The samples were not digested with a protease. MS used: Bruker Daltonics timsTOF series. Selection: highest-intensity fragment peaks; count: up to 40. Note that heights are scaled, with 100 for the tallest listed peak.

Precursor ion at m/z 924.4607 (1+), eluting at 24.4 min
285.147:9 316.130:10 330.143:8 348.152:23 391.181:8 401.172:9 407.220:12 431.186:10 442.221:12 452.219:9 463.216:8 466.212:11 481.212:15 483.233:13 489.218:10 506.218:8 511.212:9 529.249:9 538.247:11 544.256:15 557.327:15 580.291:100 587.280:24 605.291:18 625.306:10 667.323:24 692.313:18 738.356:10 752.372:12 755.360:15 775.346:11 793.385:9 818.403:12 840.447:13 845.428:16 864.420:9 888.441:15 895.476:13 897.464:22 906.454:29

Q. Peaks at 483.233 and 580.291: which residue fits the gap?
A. The gap comes to 97.058. The residue that fits is proline (P), residue mass 97.053.

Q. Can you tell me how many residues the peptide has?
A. The peptide has 9 residues.

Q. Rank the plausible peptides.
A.
#1 SVASPYSTI	99%

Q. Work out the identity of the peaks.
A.
483.23 → y4
580.29 → y5 +P
667.32 → y6 +S
738.36 → y7 +A
442.22 → b5
605.29 → b6 +Y
692.31 → b7 +S
793.39 → b8 +T
587.28 → b6-H2O
775.35 → b8-H2O
906.45 → precursor-H2O
330.14 → internal SPY-H2O
348.15 → internal SPY

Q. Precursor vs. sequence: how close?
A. Computed m/z 924.4673, giving -7.1 ppm error.